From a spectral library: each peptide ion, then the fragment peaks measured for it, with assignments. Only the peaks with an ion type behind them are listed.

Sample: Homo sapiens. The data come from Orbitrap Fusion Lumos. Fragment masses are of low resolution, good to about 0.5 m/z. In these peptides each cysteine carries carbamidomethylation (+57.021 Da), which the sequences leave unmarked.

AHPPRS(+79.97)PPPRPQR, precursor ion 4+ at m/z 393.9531
* 424.42, 100 (y7^2+)
* 423.20, 98 (y10^3+ or y11-98^3+)
* 209.09, 62 (b2)
* 455.83, 61 (y11^3+)
* 181.09, 30 (a2)
* 376.04, 29 (y6^2+)
* 175.20, 10 (y1)
* 390.87, 10 (y9^3+ or y10-98^3+)
* 110.20, 10 (immonium H)
* 400.26, 6 (y3)
* 403.21, 4 (b4)
Est. probability: 0.99

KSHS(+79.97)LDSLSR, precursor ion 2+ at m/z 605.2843
* 556.22, 100 (parent-98^2+)
* 448.91, 28 (y8-98^2+)
* 497.87, 19 (y8^2+)
* 596.48, 18 (parent-18^2+)
* 492.44, 16 (y9-98^2+)
* 759.40, 13 (y7-98)
* 462.30, 11 (y4)
* 690.40, 8 (y6)
* 541.26, 7 (y9^2+)
* 983.55, 7 (y9-98)
* 577.41, 7 (y5)
* 896.51, 5 (y8-98)
* 353.24, 5 (b3)
* 857.40, 5 (y7)
* 760.43, 4 (y7-98 isotope)
* 175.10, 4 (y1)
* 198.15, 4 (b2-18)
* 216.17, 4 (b2)
* 422.22, 3 (b4-98)
* 463.24, 3 (y4 isotope)
* 748.29, 3 (b6)
* 984.52, 3 (y9-98 isotope)
Est. probability: 0.99

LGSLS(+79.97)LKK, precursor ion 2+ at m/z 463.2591
* 414.39, 100 (parent-98^2+)
* 714.44, 99 (y7-98)
* 657.46, 42 (y6-98)
* 171.06, 35 (b2)
* 715.43, 35 (y7-98 isotope)
* 129.08, 30 (y1-18)
* 357.81, 30 (y7-98^2+)
* 812.46, 22 (y7)
* 329.32, 20 (y6-98^2+)
* 143.08, 20 (a2)
* 147.10, 19 (y1)
* 440.35, 17 (b5-98)
* 658.47, 14 (y6-98 isotope)
* 570.39, 14 (y5-98)
* 258.13, 12 (b3)
* 457.21, 11 (y4-98)
* 454.33, 11 (parent-18^2+)
* 813.40, 10 (y7 isotope)
* 240.18, 8 (b3-18)
* 755.39, 7 (y6)
* 388.36, 7 (y3)
* 406.84, 7 (y7^2+)
* 571.36, 7 (y5-98 isotope)
* 275.20, 6 (y2)
* 553.31, 6 (b6-98)
Est. probability: 0.90